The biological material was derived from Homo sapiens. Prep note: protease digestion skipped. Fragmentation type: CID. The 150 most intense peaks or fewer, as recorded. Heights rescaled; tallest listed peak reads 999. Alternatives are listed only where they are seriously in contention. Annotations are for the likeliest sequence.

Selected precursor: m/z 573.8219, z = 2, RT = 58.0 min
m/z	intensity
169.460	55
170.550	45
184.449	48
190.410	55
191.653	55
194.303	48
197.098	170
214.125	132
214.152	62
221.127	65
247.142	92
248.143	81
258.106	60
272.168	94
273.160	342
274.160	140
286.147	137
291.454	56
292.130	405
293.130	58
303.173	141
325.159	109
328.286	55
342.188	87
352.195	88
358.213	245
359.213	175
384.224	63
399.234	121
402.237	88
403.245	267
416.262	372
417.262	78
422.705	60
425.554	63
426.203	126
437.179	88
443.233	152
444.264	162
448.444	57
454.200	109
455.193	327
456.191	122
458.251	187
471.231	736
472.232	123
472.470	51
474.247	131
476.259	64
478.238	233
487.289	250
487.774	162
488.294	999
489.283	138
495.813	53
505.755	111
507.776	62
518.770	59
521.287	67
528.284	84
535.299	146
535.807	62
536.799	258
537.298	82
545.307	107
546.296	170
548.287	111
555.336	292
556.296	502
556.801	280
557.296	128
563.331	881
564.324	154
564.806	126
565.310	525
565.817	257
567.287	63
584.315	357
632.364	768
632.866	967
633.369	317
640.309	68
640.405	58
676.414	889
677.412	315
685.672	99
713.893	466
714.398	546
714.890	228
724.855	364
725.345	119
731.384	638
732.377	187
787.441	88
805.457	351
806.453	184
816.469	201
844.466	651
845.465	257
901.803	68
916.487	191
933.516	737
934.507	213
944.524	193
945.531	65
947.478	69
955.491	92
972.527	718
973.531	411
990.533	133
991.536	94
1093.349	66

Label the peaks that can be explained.
676.414 = y5+, 563.331 = y4+, 933.516 = y7+, 471.231 = b4+, 972.527 = b8+, 844.466 = b7+, 731.384 = b6+, 565.310 = precursor-NH3++, 973.531 = b8+ isotope, 416.262 = y3+, 584.315 = b5+, 805.457 = y6+, 677.412 = y5+ isotope, 536.799 = y8-NH3++, 565.817 = precursor-NH3++ isotope, 845.465 = b7+ isotope, 816.469 = a7+, 916.487 = y7-NH3+, 458.251 = y7-H2O++, 443.233 = a4+, 472.232 = b4+ isotope, 399.234 = y3-NH3+, 325.159 = b3-NH3+, 454.200 = b4-NH3+, 545.307 = y8++, 955.491 = b8-NH3+, 787.441 = y6-H2O+, 342.188 = b3+, 537.298 = y8-NH3++ isotope, 417.262 = y3+ isotope, 567.287 = b5-NH3+

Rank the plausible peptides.
  GRQEIFLQR, confident

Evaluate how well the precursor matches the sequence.
Error -1.1 ppm vs. calculated m/z 573.8225.

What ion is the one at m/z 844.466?
The ion b7+ gives the peak at m/z 844.466; it corresponds to the first 7 residues (GRQEIFL), charge 1+.

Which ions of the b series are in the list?
b3, b4, b5, b6, b7 and b8.

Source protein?
Membrane progestin receptor beta (PAQR8, Q8TEZ7), residues 306 to 314.